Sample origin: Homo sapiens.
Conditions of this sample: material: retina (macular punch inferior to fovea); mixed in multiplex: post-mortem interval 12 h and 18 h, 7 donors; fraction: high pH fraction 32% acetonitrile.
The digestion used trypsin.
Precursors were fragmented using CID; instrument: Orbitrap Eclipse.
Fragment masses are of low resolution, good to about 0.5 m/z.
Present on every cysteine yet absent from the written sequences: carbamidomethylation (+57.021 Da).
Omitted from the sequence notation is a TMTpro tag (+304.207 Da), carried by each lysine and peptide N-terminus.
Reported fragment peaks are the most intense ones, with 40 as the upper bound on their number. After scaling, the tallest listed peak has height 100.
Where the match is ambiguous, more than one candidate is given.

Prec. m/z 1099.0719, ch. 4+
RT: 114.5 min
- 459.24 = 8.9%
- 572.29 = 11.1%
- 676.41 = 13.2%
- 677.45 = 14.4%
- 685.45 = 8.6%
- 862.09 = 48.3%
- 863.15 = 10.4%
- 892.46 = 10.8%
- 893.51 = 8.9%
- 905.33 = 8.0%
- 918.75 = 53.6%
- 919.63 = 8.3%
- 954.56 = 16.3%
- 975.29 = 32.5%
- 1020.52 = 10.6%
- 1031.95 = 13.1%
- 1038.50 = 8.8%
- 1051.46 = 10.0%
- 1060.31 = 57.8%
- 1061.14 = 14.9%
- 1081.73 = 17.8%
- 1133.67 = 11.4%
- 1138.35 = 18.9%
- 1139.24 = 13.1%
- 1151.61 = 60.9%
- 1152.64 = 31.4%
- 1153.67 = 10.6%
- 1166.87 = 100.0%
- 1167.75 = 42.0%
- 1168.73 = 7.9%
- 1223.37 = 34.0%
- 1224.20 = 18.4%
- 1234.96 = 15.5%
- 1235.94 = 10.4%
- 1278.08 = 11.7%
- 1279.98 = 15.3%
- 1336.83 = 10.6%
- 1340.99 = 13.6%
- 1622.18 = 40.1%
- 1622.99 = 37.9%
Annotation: y7 = 892.46, y18^2 = 1060.31, y21^2 = 1166.87, y22^2 = 1223.37, y23^2 = 1279.98, y29^2 = 1622.18, y29^3 = 1081.73, b7 = 1038.50, b8 = 1151.61, b13^2 = 862.09, b14^2 = 918.75, b15^2 = 975.29, b23^2 = 1340.99, b7-H2O = 1020.52, b8-H2O = 1133.67, b19^2 or y20^2 = 1138.35, b8 iso1 = 1152.64
Best match: QAFQGDSIPVFDLLILGVGPDGHTCSLFPDHPLLQER [good]
Mods: only the fixed ones | Chemical formula: C193[13C]7H307N49[15N]2O58S | Intensity explained: 64% | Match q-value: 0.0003 | Observed mass: 4392.258 Da | Residues whose order the peaks leave open: Q1-S7, P9-L13, G17-G19, P20-H23, T24-D30, H31-R37